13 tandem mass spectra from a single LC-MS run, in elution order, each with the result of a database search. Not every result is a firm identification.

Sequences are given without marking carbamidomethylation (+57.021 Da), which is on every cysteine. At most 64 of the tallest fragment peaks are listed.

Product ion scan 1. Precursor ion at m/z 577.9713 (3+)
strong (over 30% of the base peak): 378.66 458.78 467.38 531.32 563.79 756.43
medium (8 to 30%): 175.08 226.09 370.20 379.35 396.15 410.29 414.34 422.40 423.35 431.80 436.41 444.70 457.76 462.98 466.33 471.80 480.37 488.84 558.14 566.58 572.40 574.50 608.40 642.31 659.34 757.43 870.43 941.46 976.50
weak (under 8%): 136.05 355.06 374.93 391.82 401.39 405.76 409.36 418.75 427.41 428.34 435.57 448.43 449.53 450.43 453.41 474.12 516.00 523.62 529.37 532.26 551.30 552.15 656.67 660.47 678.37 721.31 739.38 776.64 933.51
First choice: [+43.0058]-HRKPTQANPQGGLER
Chance of being right: 25%
Assigned peaks: y7 = 756.43; y7(2+) = 378.66; y5 = 531.32; y7 M+1 = 757.43; y6 = 659.34; b8(2+) = 488.84; y1 = 175.08; b7(2+) = 431.80; y8 = 870.43; b8 = 976.50; b6(2+) = 396.15; y9 = 941.46; y6-NH3 = 642.31; y14(2+) = 776.64; y5 M+1 = 532.26; y4 = 474.12; y6 M+1 = 660.47; y7-NH3 = 739.38

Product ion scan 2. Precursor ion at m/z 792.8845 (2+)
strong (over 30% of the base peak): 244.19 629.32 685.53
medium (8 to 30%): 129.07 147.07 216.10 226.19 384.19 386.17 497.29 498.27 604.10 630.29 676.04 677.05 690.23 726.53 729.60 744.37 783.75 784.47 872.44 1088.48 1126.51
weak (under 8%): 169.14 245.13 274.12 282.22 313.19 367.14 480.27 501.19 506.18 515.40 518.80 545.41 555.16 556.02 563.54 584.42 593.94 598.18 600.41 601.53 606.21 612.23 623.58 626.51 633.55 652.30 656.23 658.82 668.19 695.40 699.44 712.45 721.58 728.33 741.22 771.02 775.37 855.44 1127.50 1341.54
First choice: TNPALTDQN[+0.9840]NRDPK
Chance of being right: 80%
Runners-up: TNPALTDQNN[+0.9840]RDPK, probability 15%
Assigned peaks for the leading candidate: y2 = 244.19; y12(2+) = 685.53; y5 = 629.32; y2-H2O = 226.19; y7 = 872.44; y1-H2O = 129.07; b4 = 384.19; b2 = 216.10; y9 = 1088.48; y6 = 744.37; y5 M+1 = 630.29; prec-H2O(2+) = 783.75; y4-NH3 = 498.27; b5 = 497.29; y1 = 147.07; b12 = 1341.54; b5-NH3 = 480.27; y10(2+) = 601.53; b6 = 598.18; y5-NH3 = 612.23; b7-H2O = 695.40; y4 = 515.40; b3 = 313.19; y7-NH3 = 855.44; b4-NH3 = 367.14

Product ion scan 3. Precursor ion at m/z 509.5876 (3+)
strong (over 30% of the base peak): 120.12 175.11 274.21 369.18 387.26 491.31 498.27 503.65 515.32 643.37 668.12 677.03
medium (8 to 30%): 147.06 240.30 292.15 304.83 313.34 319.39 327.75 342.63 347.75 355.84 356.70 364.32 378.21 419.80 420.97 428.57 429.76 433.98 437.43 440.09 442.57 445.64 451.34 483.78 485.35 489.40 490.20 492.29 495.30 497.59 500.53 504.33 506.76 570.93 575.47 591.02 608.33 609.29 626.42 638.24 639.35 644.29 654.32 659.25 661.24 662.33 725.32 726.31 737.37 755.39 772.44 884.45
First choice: [+43.0058]-MHRGETEQQIVR
Chance of being right: 85%
PTMs: carbamylation on the N-terminus; Calculated monoisotopic mass: 1525.7420 Da; Matched intensity: 41%
Assigned peaks: y11(2+) or b11(2+) = 677.03; y4 = 515.32; y5 = 643.37; y1 = 175.11; y3 = 387.26; y2 = 274.21; y3-H2O or b6-H2O(2+) = 369.18; prec-H2O(3+) = 503.65; y10(2+) = 608.33; b5(2+) = 327.75; a1 = 147.06; b8(2+) = 506.76; b7 = 884.45; y5 M+1 = 644.29; b5 = 654.32; y6 = 772.44; b6 or y6-NH3 = 755.39; b9(2+) = 570.93; y7(2+) = 437.43

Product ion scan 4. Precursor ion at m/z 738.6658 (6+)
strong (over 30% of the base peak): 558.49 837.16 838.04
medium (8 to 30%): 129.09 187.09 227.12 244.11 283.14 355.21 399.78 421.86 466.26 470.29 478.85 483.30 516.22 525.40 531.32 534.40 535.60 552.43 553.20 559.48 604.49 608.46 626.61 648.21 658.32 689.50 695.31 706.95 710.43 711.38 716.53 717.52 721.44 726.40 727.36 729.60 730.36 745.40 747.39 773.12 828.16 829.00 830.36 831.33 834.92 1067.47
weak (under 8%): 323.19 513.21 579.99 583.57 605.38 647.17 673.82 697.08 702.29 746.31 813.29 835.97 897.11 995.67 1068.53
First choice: M[+15.9949]NERPTPPQPEQQQDMPGQTEAMDPRPDHGEHSYVGHGK via the M+2 peak
Chance of being right: 85%
PTMs: oxidation on M1; Calculated monoisotopic mass: 4423.9393 Da; Matched intensity: 30%
Assigned peaks: y15(2+) = 837.16; b9(2+) = 534.40; b6 = 745.40; y23(3+) = 834.92; y11(2+) = 604.49; b8(2+) = 470.29; b9 = 1067.47; y7 = 747.39; b2-H2O = 244.11; y13(2+) = 710.43; y1-H2O = 129.09; b7(2+) = 421.86; b15(2+) = 897.11; b6 M+1 = 746.31; b9 M+1 = 1068.53; b11(2+) = 647.17

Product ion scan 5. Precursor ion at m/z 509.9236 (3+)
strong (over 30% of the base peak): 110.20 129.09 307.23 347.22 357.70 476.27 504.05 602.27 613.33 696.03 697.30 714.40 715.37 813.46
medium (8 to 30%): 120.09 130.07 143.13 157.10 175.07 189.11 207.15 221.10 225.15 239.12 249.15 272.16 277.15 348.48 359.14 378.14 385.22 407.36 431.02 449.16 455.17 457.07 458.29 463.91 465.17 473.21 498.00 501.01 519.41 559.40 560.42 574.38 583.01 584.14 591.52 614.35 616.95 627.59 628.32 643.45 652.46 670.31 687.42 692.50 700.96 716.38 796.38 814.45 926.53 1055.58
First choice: HSTFELVTHEASR[+14.0157]
Chance of being right: 75%
Runners-up: HSTFELVTHE[+14.0157]ASR, probability 10%
Assigned peaks for the leading candidate: y6 = 714.40; prec-H2O(3+) = 504.05; y5 = 613.33; b5 = 602.27; y4 = 476.27; y5(2+) = 307.23; y12(2+) = 696.03; Imm-H = 110.20; y7 = 813.46; y6(2+) = 357.70; y3 = 347.22; b2 = 225.15; Imm-F = 120.09; y1 = 189.11; y11(2+) = 652.46; y7(2+) = 407.36; y8(2+) = 463.91; b4 = 473.21; y8 = 926.53; y6(3+) or y4(2+) = 239.12; y9 = 1055.58; b8(2+) or y4-H2O = 458.29; b10(2+) = 591.52; y5 M+1 = 614.35; b12(2+) = 670.31; b2-H2O = 207.15; y9-H2O(2+) = 519.41; b7-H2O or y7-NH3 = 796.38

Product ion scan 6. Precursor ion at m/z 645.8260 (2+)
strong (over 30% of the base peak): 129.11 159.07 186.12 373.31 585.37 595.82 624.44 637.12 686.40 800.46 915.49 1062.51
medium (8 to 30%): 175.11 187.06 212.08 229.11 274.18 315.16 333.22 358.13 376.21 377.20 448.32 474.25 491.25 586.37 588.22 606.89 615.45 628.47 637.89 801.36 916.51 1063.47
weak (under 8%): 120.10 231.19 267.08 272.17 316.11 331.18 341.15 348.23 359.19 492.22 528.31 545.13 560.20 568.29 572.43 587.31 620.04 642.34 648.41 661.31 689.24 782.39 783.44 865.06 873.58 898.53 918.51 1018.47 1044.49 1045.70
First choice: [+43.0058]-GKFDNTPDVVR
Chance of being right: 90%
PTMs: carbamylation on the N-terminus; Calculated monoisotopic mass: 1289.6364 Da; Matched intensity: 62%
Assigned peaks: y8 = 915.49; y5 = 585.37; y9 = 1062.51; y7 = 800.46; prec-H2O(2+) = 637.12; y3 = 373.31; y10(2+) = 595.82; y6 = 686.40; b3 = 376.21; b2 = 229.11; y1 = 175.11; y9 M+1 = 1063.47; b4 = 491.25; b3-H2O = 358.13; y5 M+1 = 586.37; y8 M+1 = 916.51; y2 = 274.18; b2-NH3 = 212.08; y7 M+1 = 801.36; b5-NH3 = 588.22; b4-NH3 = 474.25; b3 M+1 = 377.20; y7-NH3 = 783.44; y8-NH3 = 898.53; Imm-F = 120.10; a3 = 348.23; b4 M+1 = 492.22; y7-H2O = 782.39; b6-NH3 = 689.24; y5-NH3 = 568.29; b8 = 918.51; y9-H2O = 1044.49

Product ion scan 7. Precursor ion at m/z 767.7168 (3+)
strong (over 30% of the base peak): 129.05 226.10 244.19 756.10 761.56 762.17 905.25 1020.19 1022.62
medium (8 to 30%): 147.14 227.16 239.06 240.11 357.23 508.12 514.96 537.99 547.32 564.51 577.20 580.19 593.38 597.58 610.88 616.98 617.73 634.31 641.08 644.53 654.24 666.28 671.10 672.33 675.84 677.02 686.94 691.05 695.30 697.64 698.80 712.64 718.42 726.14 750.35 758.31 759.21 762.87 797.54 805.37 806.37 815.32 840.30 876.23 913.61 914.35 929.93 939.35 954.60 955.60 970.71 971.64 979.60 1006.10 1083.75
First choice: QKGQTEIYRGAEYSTNMVPK via the M+1 peak
Chance of being right: 99%
PTMs: none; Calculated monoisotopic mass: 2299.1267 Da; Matched intensity: 49%
Assigned peaks: y2 = 244.19; prec-H2O(3+) = 761.56; b18-H2O(2+) = 1020.19; y18(2+) = 1022.62; b16-H2O(2+) = 905.25; y1-H2O or b2(2+) = 129.05; y2-H2O = 226.10; y1 = 147.14; y13(2+) or y7-H2O = 758.31; y16(2+) = 929.93; b17-H2O(2+) = 970.71; b2-NH3 = 240.11; b14-H2O(2+) = 797.54; b13(2+) = 762.87; y14(2+) = 815.32; y8 = 939.35; b17(2+) = 979.60; b11(2+) = 616.98; b16(2+) = 914.35

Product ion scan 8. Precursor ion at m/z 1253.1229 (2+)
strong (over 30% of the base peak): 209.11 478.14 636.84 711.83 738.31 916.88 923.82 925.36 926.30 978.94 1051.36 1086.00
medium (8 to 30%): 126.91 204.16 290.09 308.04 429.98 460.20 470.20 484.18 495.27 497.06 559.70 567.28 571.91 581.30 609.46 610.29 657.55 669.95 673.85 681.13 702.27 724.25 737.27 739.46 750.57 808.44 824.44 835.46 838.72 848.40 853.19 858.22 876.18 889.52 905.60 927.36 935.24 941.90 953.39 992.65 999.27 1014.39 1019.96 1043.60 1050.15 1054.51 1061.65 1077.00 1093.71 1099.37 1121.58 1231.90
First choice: HAVSTIQPARPLNLAEEQAGSAED via the M+1 peak
Chance of being right: 98%
PTMs: none; Calculated monoisotopic mass: 2503.2303 Da; Matched intensity: 26%
Assigned peaks: b2 = 209.11; b21(2+) = 1086.00; y5 = 478.14; a6 = 581.30; y9 = 935.24; b3-H2O = 290.09; b6 = 609.46; b10-H2O = 1043.60; b3 = 308.04; y5-H2O = 460.20; b9 = 905.60; b10 = 1061.65; b7 = 737.27

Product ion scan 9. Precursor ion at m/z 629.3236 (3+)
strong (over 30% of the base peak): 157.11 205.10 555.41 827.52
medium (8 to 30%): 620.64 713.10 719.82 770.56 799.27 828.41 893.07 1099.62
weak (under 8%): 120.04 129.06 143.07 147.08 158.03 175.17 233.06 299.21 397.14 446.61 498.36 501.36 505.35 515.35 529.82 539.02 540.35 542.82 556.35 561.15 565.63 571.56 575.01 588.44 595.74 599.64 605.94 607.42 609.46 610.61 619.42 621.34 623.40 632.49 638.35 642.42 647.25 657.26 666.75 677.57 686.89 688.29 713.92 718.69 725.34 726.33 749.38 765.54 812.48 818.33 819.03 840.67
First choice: TMGGN[+0.9840]AITQANRDPLLGR
Chance of being right: 70%
Runners-up: TMGGNAITQAN[+0.9840]RDPLLGR, probability 15%
Assigned peaks for the leading candidate: y16(2+) = 827.52; y1-H2O = 157.11; a2 = 205.10; y5 = 555.41; y13(2+) = 713.10; y15(2+) = 799.27; y11(2+) = 620.64; y17(2+) = 893.07; y14(2+) = 770.56; y12(2+) = 677.57; y5 M+1 = 556.35; y1 = 175.17; b2 = 233.06

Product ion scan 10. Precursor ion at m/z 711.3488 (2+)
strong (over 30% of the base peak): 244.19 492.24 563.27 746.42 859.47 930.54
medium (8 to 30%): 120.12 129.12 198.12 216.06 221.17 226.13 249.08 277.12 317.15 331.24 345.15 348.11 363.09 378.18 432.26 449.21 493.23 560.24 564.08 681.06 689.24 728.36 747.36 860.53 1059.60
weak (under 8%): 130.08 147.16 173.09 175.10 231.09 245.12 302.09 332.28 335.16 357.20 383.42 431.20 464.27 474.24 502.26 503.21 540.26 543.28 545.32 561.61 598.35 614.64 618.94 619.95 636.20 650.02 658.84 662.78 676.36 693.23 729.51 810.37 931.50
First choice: [+43.0058]-ATFEALGEQTSPK
Chance of being right: 90%
PTMs: carbamylation on the N-terminus; Calculated monoisotopic mass: 1420.6834 Da; Matched intensity: 71%
Assigned peaks: y7 = 746.42; b4 = 492.24; y2 = 244.19; b5 = 563.27; y8 = 859.47; y9 = 930.54; y3 = 331.24; b3-H2O = 345.15; b2 = 216.06; y6 = 689.24; Imm-F = 120.12; b3 = 363.09; y7 M+1 = 747.36; y10 = 1059.60; y4 = 432.26; y1-H2O = 129.12; b2-H2O = 198.12; y5 = 560.24; y8 M+1 = 860.53; y7-H2O = 728.36; y2-H2O = 226.13; b5 M+1 = 564.08; b4 M+1 = 493.23; y9 M+1 = 931.50; b5-H2O = 545.32; b6 = 676.36; b4-H2O = 474.24; y1 = 147.16; y5-NH3 = 543.28; a4 = 464.27; a3 = 335.16

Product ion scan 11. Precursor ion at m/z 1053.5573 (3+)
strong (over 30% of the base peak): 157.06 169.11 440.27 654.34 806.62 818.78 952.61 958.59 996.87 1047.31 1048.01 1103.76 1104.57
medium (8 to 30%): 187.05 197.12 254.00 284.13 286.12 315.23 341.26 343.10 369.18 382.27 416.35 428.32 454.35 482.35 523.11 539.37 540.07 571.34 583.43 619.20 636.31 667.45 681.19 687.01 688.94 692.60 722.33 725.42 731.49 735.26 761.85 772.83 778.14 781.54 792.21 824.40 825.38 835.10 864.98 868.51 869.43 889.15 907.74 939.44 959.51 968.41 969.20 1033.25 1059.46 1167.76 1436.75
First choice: VGEPVTAAVQLTGSGGSGAVRVPTTAVQSFEGK via the M+1 peak
Chance of being right: 90%
PTMs: none; Calculated monoisotopic mass: 3156.6415 Da; Matched intensity: 34%
Assigned peaks: y21(2+) = 996.87; y30(3+) = 958.59; y23(2+) = 1103.76; b2 = 157.06; b7 = 654.34; b10 = 952.61; y24(2+) = 1167.76; y20(2+) = 968.41; b3 = 286.12; y5(2+) = 284.13; y2-NH3 = 187.05; b9 = 824.40; b8 = 725.42; y3-H2O = 315.23; b5 = 482.35; b6 = 583.43; b7-H2O = 636.31; y30(2+) = 1436.75

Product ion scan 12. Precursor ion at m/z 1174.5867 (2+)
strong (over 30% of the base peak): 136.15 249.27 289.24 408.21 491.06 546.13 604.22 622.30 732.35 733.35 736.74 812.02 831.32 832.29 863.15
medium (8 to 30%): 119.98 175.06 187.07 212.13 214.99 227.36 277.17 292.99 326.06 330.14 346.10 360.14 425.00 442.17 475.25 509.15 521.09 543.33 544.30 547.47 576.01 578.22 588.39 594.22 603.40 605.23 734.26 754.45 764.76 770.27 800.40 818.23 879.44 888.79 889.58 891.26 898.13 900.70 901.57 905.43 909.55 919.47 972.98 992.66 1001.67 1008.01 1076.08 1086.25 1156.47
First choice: IYEDTITNIEPNIVWAADNR via the M+1 peak
Chance of being right: 98%
PTMs: none; Calculated monoisotopic mass: 2346.1492 Da; Matched intensity: 33%
Assigned peaks: y5 = 546.13; y6 = 732.35; y2 = 289.24; b5 = 622.30; b5-H2O = 604.22; y7 = 831.32; Imm-Y = 136.15; a2 = 249.27; b2 = 277.17; y1 = 175.06; y4 = 475.25; b4 = 521.09; b5-H2O M+1 = 605.23; a5 = 594.22

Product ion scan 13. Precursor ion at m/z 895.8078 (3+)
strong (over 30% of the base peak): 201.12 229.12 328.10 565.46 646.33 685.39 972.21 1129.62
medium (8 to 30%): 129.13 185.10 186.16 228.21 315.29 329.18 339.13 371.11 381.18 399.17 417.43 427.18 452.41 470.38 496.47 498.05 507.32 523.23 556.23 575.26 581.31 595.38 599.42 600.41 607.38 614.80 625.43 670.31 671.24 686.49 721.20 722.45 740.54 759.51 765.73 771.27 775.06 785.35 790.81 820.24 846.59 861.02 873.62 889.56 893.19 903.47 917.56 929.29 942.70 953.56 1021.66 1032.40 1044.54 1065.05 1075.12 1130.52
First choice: DLVVESVSAEDIGKLPDASIAESIAR via the M+1 peak
Chance of being right: 99%
PTMs: none; Calculated monoisotopic mass: 2683.3916 Da; Matched intensity: 50%
Assigned peaks: b2 = 229.12; b3 = 328.10; y11(2+) = 565.46; a2 = 201.12; y13(2+) = 685.39; y6 = 646.33; y11 = 1129.62; y19(2+) = 972.21; y9 = 917.56; y8 = 846.59; y15(2+) = 771.27; prec-H2O(3+) = 889.56; y11 M+1 = 1130.52; y5 = 575.26; y7 = 759.51; b5 = 556.23; y21(2+) = 1065.05; b4 = 427.18; y17(2+) = 893.19; y10 = 1032.40; y20(2+) = 1021.66

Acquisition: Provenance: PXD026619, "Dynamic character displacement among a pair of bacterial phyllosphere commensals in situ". The study covers Rhizobium sp. Leaf68 and Sphingomonas sp. Leaf257. Cell pellets lysed in urea with sonication, reduced, alkylated, trypsin digested, C18 desalted; analysed by nanoUPLC on Orbitrap Fusion Tribrid, 3% ACN/0.1% FA resolubilization. Proteolysis was carried out with trypsin. Recorded with HCD fragmentation (instrument: Orbitrap Fusion). Fragment m/z values are accurate only to about 0.5.